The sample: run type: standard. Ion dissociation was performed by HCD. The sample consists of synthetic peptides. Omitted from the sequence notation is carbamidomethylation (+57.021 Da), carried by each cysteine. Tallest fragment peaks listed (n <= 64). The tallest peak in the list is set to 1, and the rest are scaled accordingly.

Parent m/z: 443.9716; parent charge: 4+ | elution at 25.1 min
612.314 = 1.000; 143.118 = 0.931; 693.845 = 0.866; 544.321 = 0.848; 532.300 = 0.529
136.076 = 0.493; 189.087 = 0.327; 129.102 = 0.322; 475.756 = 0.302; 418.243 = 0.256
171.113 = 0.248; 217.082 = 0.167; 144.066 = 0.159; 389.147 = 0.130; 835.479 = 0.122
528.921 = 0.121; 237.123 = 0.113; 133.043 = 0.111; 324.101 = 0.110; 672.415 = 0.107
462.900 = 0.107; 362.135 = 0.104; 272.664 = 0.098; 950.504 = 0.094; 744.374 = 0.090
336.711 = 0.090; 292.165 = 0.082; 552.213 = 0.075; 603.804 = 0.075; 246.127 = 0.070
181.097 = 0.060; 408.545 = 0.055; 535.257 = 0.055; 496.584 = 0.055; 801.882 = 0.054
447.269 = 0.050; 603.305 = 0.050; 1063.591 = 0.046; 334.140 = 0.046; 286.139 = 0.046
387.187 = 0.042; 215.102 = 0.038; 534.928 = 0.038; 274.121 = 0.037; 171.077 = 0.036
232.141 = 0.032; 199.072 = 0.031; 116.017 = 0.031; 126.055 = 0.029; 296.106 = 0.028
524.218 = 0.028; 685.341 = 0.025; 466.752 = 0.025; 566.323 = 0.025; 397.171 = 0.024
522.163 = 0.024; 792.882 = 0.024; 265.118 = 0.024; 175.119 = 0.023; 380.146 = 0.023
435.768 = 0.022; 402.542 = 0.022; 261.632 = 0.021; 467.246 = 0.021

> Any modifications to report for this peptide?
No reportable modification.

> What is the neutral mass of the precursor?
With 1.00728 as the proton mass, (m/z − 1.00728) × 4 = 1771.857 Da.

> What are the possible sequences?
AVDTYCLDYKPSKGR
How sure: confident

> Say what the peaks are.
133.04 immonium C(cam) | 136.08 immonium Y | 143.12 a2 | 171.11 b2 | 175.12 y1 | 189.09 DT-28 internal | 199.07 DT-18 internal | 215.10 VD internal | 217.08 DT internal | 232.14 y2 | 237.12 TY-28 internal | 246.13 CL-28 internal | 265.12 TY internal | 272.66 y5^2 | 274.12 CL internal | 286.14 b3 | 292.17 YK internal | 296.11 YC-28 internal | 324.10 YC internal | 336.71 y6^2 | 362.14 DTY-18 internal | 380.15 DTY internal | 387.19 b4 | 389.15 CLD internal | 408.55 y10^3 | 418.24 y7^2 | 447.27 y4 | 462.90 y11^3 | 466.75 y8-18^2 | 467.25 y8-17^2 | 475.76 y8^2 | 496.58 y12^3 | 532.30 y9^2 | 534.93 y13^3 | 544.32 y5 | 552.21 YCLD internal | 603.31 y10-18^2 | 603.80 y10-17^2 | 612.31 y10^2 | 672.42 y6 | 693.85 y11^2 | 744.37 y12^2 | 792.88 y13-18^2 | 801.88 y13^2 | 835.48 y7 | 950.50 y8 | 1063.59 y9